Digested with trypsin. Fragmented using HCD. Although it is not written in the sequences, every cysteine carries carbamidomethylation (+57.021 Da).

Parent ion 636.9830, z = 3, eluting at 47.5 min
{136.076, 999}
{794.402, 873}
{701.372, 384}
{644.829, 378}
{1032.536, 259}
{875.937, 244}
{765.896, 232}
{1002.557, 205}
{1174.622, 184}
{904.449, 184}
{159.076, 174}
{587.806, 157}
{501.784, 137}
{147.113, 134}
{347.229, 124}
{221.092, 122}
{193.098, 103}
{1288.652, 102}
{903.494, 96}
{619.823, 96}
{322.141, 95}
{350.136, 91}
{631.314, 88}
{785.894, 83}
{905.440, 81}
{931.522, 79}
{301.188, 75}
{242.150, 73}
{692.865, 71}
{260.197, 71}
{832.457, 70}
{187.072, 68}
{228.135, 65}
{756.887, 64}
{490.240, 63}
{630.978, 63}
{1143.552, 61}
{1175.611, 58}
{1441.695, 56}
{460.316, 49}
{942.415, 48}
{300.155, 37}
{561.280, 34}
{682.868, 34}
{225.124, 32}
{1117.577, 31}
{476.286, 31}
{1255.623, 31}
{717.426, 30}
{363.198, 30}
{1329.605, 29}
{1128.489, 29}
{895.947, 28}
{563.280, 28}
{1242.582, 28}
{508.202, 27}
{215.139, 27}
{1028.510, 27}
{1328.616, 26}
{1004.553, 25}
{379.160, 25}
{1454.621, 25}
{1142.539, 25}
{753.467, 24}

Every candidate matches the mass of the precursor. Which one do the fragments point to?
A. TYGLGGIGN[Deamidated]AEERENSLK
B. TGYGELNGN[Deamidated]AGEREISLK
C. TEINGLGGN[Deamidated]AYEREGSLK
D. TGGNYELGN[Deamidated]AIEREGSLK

Pick B, TGYGELNGN[Deamidated]AGEREISLK.

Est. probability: 0.99
Annotation: 136.076 = immonium Y, 147.113 = y1, 159.076 = b2, 187.072 = GE internal, 193.098 = GY-CO internal, 221.092 = GY internal, 228.135 = LN internal, 260.197 = y2, 300.155 = GEL internal, 322.141 = b3, 347.229 = y3, 350.136 = YGE internal, 379.160 = b4, 460.316 = y4, 501.784 = y9++, 508.202 = b5, 587.806 = y11++, 630.978 = prec-H2O+++, 631.314 = prec-NH3+++, 644.829 = y12++, 692.865 = y13-NH3++, 701.372 = y13++, 756.887 = y14-H2O++, 765.896 = y14++, 785.894 = y15-NH3++, 794.402 = y15++, 875.937 = y16++, 904.449 = y17++, 931.522 = y8, 1002.557 = y9, 1117.577 = y10, 1174.622 = y11, 1288.652 = y12